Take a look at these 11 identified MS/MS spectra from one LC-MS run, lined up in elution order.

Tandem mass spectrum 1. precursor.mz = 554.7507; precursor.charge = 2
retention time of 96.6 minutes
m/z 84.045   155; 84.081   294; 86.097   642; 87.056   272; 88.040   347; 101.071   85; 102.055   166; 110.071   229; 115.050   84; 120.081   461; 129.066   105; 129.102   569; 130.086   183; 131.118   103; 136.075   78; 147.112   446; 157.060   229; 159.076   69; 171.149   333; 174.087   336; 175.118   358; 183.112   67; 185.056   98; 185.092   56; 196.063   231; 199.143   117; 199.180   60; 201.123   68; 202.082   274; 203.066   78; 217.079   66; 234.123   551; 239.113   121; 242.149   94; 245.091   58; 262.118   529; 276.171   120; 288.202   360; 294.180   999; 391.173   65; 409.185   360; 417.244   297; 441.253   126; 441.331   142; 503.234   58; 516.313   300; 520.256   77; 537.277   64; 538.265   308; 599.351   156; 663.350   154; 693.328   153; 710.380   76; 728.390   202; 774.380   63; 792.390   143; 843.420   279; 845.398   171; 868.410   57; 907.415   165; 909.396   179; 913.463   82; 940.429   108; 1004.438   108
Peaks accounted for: y1 (175.118), y2 (288.202), y3 (417.244), y4 (516.313), y5 (663.350), y6 (792.390), y7 (907.415), b2 (202.082), y5-CH4SO (599.351), y6-CH4SO (728.390), y6-H2O (774.380), y7-CH4SO (843.420), b2-NH3 (185.056), a1 (87.056), a2 (174.087), immonium E-H2O (84.045), immonium L/I (86.097), immonium D (88.040), immonium E (102.055)
Putative IDs: {"NSDEM[+15.9949]VELR": 0.99}
Modifications: oxidation on M5 | Share of listed intensity explained: 36% | Bonds covered: 7 of 8 | From protein: Heterogeneous nuclear ribonucleoprotein K (hnrnpk, F1QWB4) | Protein's organism: Danio rerio | Neutral mass: 1107.487 Da

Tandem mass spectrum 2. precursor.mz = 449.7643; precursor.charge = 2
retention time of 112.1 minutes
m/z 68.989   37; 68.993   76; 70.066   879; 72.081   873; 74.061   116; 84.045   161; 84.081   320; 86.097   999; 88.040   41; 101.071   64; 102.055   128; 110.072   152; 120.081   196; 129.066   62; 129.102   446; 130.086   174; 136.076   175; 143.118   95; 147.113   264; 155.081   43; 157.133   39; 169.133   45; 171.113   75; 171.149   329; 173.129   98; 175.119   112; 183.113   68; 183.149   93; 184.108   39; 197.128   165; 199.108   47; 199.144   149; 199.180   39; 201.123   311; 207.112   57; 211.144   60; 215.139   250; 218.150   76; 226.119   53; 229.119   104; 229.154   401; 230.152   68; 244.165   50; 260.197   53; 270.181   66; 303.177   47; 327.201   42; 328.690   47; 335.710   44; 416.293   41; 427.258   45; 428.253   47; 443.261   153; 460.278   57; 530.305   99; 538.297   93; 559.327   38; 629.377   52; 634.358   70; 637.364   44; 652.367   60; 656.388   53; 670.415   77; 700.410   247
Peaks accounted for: y1 (147.113), y2 (218.150), y4 (460.278), y6 (670.415), y6 2+ (335.710), b2 (229.119), y1-H2O (129.102), y1-NH3 (130.086), y6-NH3 2+ (327.201), a2 (201.123), internal PI-CO (183.149), internal PI (211.144), internal ILEA (427.258), immonium P (70.066), immonium V (72.081), immonium E-H2O (84.045), immonium K-NH3 (84.081), immonium L/I (86.097), immonium E (102.055)
Putative IDs: {"VEPILEAK": 0.90}
Modifications: none | Share of listed intensity explained: 54% | Bonds covered: 4 of 7 | From protein: WASH complex subunit 2 isoform X6 (washc2c, A0A8M9PU38) | Protein's organism: Danio rerio | Neutral mass: 897.514 Da

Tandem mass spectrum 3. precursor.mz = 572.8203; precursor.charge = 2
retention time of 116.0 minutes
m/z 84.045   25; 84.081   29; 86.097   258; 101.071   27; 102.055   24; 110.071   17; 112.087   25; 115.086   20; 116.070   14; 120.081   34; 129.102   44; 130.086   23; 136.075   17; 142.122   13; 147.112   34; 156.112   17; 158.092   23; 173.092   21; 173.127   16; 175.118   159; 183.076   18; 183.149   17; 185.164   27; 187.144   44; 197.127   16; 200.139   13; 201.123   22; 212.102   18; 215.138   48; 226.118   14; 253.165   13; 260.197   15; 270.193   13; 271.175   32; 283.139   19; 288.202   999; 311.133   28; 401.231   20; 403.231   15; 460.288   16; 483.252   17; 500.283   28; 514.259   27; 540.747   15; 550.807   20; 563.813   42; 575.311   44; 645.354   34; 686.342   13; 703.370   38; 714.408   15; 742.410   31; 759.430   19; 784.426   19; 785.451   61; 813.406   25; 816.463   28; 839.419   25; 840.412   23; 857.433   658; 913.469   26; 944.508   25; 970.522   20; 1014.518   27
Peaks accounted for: y1 (175.118), y2 (288.202), y3 (403.231), y5 (645.354), y6 2+ (401.231), b2 (215.138), b4 (500.283), b6 (742.410), b7 (857.433), b8 (970.522), y1-NH3 (158.092), y2-H2O (270.193), y2-NH3 (271.175), y4-H2O (514.259), y6-NH3 (784.426), y7-NH3 (913.469), y8-NH3 (1014.518), b2-H2O (197.127), b4-NH3 (483.252), b7-H2O (839.419), b7-NH3 (840.412), a2 (187.144), a6 (714.408), precursor-H2O 2+ (563.813), immonium E-H2O (84.045), immonium L/I (86.097), immonium E (102.055), immonium R-NH3 (112.087)
Putative IDs: {"LTERLEDLR": 0.99}
Modifications: none | Share of listed intensity explained: 76% | Bonds covered: 6 of 8 | From protein: Apolipoprotein A-Ia (apoa1a, O42363) | Protein's organism: Danio rerio | Neutral mass: 1143.626 Da

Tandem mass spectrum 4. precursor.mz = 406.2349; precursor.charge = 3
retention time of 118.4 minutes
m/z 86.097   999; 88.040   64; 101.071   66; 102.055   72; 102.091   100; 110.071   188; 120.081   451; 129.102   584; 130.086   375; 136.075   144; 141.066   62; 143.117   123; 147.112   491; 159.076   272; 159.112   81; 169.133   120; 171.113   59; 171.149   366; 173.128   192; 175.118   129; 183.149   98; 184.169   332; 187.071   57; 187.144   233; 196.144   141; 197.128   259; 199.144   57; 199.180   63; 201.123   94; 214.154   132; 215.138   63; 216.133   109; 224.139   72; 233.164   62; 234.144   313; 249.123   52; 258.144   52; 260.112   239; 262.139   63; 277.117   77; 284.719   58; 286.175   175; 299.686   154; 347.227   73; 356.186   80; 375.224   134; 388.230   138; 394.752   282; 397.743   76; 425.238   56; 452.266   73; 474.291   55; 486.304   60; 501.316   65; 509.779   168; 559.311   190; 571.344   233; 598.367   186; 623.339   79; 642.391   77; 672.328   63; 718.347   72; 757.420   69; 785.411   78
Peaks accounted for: y1 (147.112), y2 (234.144), y3 (347.227), y7 2+ (394.752), y8 2+ (452.266), y9 2+ (509.779), y10 2+ (559.311), b2 (199.144), y1-H2O (129.102), y1-NH3 (130.086), y2-H2O (216.133), a2 (171.149), a3 (286.175), immonium L/I (86.097), immonium D (88.040)
Putative IDs: {"VVDDLRATLSK": 0.99}
Modifications: none | Share of listed intensity explained: 42% | Bonds covered: 7 of 10 | From protein: Eukaryotic translation elongation factor 1 delta a (Guanine nucleotide exchange protein) isoform X1 (eef1da, A0A8M6Z1P2) | Protein's organism: Danio rerio | Neutral mass: 1215.683 Da

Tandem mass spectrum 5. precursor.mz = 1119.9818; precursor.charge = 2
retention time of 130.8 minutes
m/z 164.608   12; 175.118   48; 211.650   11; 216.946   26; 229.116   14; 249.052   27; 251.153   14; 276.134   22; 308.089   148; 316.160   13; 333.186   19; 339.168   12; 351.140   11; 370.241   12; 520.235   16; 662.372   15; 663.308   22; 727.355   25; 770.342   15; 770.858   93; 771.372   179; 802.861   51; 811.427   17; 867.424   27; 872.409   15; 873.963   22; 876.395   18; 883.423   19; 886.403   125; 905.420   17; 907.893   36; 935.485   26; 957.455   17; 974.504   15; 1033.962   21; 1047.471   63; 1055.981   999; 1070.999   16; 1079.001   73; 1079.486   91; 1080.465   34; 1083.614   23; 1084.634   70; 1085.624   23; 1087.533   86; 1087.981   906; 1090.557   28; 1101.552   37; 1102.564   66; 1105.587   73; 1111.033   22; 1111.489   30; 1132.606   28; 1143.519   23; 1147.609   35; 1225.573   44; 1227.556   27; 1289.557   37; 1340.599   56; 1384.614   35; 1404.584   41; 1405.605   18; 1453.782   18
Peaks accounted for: y1 (175.118), y3 (333.186), y6 (771.372), y7 (886.403), y10 (1143.519), y14 2+ (802.861), b2 (276.134), y3-NH3 (316.160), y13-CH4SO (1384.614), y14-CH4SO 2+ (770.858), b6-CH4SO (727.355), b12-CH4SO (1289.557), b13-CH4SO (1404.584), precursor-CH4SO 2+ (1087.981), precursor-NH3 2+ (1111.489)
Putative IDs: {"FQM[+15.9949]PDRGM[+15.9949]TAADDFYQGTR": 0.90}
Modifications: oxidation on M3 and oxidation on M8 | Share of listed intensity explained: 39% | Bonds covered: 7 of 18 | Neutral mass: 2237.949 Da

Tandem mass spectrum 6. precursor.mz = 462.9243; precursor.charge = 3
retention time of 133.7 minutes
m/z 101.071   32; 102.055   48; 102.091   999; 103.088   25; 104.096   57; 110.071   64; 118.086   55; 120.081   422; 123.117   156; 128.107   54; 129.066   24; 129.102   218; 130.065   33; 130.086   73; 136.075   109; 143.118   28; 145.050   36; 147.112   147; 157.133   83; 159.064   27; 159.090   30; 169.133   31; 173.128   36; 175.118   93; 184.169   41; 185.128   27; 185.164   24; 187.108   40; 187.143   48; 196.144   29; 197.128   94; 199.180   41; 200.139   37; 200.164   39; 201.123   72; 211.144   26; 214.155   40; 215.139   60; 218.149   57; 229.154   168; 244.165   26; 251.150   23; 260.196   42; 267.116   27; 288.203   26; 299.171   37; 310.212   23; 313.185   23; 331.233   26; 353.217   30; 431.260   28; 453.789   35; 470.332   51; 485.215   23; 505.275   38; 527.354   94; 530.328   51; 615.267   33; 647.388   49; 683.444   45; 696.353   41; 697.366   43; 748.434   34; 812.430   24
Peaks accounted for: y1 (147.112), y2 (218.149), y4 (431.260), y5 (530.328), b3 (299.171), y1-H2O (129.102), y1-NH3 (130.086), y2-NH3 (201.123), a2 (200.139)
Putative IDs: {"INAVSSADVVNVAK": 0.90}
Modifications: none | Share of listed intensity explained: 16% | Bonds covered: 5 of 13 | From protein: Cytochrome b-c1 complex subunit 2, mitochondrial (uqcrc2b, Q6IQ59) | Protein's organism: Danio rerio | Neutral mass: 1385.751 Da

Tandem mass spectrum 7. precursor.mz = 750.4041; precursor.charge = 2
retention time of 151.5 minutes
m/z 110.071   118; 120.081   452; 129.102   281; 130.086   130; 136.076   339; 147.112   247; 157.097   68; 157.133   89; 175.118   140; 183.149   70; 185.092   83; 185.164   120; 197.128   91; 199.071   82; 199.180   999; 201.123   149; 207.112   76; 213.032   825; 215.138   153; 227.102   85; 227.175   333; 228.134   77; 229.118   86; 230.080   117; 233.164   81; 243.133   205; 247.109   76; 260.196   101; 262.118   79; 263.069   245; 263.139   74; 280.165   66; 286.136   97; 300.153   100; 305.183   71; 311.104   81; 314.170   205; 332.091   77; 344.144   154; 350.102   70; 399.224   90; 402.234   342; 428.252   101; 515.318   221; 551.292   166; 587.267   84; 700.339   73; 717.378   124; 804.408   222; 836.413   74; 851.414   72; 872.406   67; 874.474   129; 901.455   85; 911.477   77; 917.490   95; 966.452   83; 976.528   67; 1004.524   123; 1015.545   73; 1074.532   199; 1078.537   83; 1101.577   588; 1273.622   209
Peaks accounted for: y1 (147.112), y3 (305.183), y4 (402.234), y5 (515.318), y7 (717.378), y8 (804.408), y9 (917.490), y10 (1004.524), y11 (1101.577), y11 2+ (551.292), y13 (1273.622), b2 (227.175), b4 (399.224), y1-H2O (129.102), y1-NH3 (130.086), y2-NH3 (201.123), a2 (199.180), internal PS-CO (157.097), internal PS (185.092), internal DL (229.118), internal PSLSSD (587.267)
Putative IDs: {"LIGDPSLSSDLPSAK": 0.99}
Modifications: none | Share of listed intensity explained: 45% | Bonds covered: 10 of 14 | From protein: Ankyrin-2b isoform X1 (ank2b, A0A8M9QGU1) | Protein's organism: Danio rerio | Neutral mass: 1498.794 Da

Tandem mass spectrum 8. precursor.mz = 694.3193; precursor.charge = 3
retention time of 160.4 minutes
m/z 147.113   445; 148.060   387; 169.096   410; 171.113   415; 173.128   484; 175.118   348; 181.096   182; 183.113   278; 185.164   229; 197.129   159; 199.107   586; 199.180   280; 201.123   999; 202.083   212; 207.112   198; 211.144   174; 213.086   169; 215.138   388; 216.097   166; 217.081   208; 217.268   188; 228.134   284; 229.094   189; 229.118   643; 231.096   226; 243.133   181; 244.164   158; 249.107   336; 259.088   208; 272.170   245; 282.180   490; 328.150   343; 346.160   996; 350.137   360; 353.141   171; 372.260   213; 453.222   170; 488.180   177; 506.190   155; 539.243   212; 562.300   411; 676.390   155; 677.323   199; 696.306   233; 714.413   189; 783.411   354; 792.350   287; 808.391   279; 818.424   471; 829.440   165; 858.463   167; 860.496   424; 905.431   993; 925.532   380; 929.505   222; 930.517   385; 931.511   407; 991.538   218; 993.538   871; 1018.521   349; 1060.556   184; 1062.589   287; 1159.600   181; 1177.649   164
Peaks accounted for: y1 (148.060), y2 (249.107), y3 (346.160), y4 (506.190), b2 (211.144), b5 (562.300), b8 (905.431), b8 2+ (453.222), b9 (1018.521), y2-H2O (231.096), y3-H2O (328.150), y4-H2O (488.180), internal SGA (216.097), internal GAV (228.134), internal PHDVID (677.323)
Putative IDs: {"LPHDVIDDINSGAVEC[+57.0215]PTE": 0.90}
Modifications: carbamidomethylation on C16 | Share of listed intensity explained: 26% | Bonds covered: 8 of 18 | From protein: Large ribosomal subunit protein uL11 (rpl12, Q7ZUG1) | Protein's organism: Danio rerio | Neutral mass: 2079.936 Da

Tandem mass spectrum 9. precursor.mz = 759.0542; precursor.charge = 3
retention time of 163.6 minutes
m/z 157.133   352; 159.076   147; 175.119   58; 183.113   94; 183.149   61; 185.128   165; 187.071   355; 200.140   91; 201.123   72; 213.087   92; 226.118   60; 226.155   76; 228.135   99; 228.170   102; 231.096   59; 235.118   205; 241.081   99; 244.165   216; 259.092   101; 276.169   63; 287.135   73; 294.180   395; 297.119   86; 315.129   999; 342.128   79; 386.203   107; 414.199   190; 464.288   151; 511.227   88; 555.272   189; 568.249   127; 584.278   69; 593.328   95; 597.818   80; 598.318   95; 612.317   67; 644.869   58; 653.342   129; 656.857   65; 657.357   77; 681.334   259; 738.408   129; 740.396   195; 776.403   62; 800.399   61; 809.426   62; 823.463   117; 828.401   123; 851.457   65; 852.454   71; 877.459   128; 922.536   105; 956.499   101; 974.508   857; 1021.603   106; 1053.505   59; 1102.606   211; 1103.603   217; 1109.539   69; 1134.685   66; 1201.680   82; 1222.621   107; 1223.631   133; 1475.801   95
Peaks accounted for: y2 (244.165), y7 (823.463), y8 (922.536), y9 (1021.603), y10 (1134.685), y13 (1475.801), y13 2+ (738.408), y16 2+ (852.454), b2 (185.128), y2-H2O (226.155), a2 (157.133)
Putative IDs: {"AIEEEGGNPDEIVVHLDITPK": 0.90}
Modifications: none | Share of listed intensity explained: 16% | Bonds covered: 8 of 20 | From protein: Scaffold attachment factor B1 isoform X1 (safb, A0AC58IDS4) | Protein's organism: Danio rerio | Neutral mass: 2274.141 Da

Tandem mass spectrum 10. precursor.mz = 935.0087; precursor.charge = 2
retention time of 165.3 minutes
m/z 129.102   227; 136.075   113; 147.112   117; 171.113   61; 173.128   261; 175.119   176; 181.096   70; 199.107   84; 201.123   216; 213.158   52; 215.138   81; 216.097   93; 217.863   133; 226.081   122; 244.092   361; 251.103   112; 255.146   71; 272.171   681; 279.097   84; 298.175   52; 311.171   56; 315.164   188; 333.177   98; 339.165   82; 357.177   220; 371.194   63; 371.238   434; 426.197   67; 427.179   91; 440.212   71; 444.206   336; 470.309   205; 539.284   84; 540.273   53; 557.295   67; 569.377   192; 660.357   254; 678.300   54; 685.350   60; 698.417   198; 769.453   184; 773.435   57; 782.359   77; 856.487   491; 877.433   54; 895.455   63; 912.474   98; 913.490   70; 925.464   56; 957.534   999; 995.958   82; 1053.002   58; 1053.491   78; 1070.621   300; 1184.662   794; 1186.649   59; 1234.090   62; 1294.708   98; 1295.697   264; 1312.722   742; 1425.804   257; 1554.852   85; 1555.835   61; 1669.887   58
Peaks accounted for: y1 (175.119), y2 (272.171), y3 (371.238), y4 (470.309), y5 (569.377), y6 (698.417), y7 (769.453), y8 (856.487), y9 (957.534), y10 (1070.621), y11 (1184.662), y12 (1312.722), y13 (1425.804), y14 (1554.852), b2 (201.123), b3 (315.164), b4 (444.206), b5 (557.295), b6 (685.350), b8 (912.474), y2-NH3 (255.146), y12-H2O (1294.708), y12-NH3 (1295.697), b4-H2O (426.197), b4-NH3 (427.179), b5-H2O (539.284), b5-NH3 (540.273), b7-NH3 (782.359), b8-NH3 (895.455), a2 (173.128), internal LT (215.138), internal NE-CO (216.097), internal NE-H2O (226.081), internal NE (244.092), internal NEL-H2O (339.165), internal NEL (357.177), internal ELQ (371.194)
Putative IDs: {"TVNELQNLTSAEVVVPR": 0.99}
Modifications: none | Share of listed intensity explained: 79% | Bonds covered: 15 of 16 | From protein: Insulin-like growth factor 2 mRNA-binding protein 3 (igf2bp3, Q9PW80) | Protein's organism: Danio rerio | Neutral mass: 1868.003 Da

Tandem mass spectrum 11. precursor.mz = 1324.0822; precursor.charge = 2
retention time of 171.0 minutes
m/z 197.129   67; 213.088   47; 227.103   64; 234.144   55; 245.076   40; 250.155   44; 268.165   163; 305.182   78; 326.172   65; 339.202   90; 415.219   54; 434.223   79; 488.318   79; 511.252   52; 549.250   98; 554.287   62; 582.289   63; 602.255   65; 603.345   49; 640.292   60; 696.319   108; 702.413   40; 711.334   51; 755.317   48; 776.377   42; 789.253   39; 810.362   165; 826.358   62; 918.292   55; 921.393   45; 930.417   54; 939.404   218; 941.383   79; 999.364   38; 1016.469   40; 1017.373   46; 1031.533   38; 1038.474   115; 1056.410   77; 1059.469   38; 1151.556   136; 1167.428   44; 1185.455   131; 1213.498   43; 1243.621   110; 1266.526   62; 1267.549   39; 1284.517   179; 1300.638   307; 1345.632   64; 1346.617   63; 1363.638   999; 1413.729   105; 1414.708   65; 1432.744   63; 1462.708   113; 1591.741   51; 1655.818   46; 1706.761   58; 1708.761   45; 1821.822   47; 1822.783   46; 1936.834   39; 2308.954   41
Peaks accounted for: y2 (234.144), y3 (305.182), y4 (434.223), y5 (549.250), y6 (696.319), y7 (810.362), y8 (939.404), y9 (1038.474), y10 (1151.556), y12 (1363.638), y13 (1462.708), y14 (1591.741), y15 (1706.761), y17 (1936.834), y21 (2308.954), b3 (268.165), b4 (339.202), b7 (582.289), b8 (711.334), b9 (826.358), b10 (941.383), b11 (1056.410), b12 (1185.455), b13 (1284.517), b17 (1708.761), y8-H2O (921.393), y12-H2O (1345.632), y12-NH3 (1346.617), b3-H2O (250.155), internal PV (197.129), internal PD (213.088), internal ED (245.076), internal EVP (326.172), internal PVAGGE (511.252)
Putative IDs: {"APVAGGEEDDDEVPDLVENFDEASK": 0.99}
Modifications: none | Share of listed intensity explained: 67% | Bonds covered: 18 of 24 | From protein: Transcription factor BTF3 (btf3, Q08C78) | Protein's organism: Danio rerio | Neutral mass: 2646.150 Da

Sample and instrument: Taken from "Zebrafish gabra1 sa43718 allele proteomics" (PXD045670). Organism: Danio rerio. Proteomics of whole brain homogenates from zebrafish larvae carrying the gabra1 sa43718 nonsense allele compared with wildtype siblings. Pools of nine brains per genotype with two biological replicates were analysed to find proteins with abnormal expression after loss of gabra1 function. Conditions of this sample: material: whole brain homogenate. Protein digestion was performed with trypsin. MS used: Q Exactive.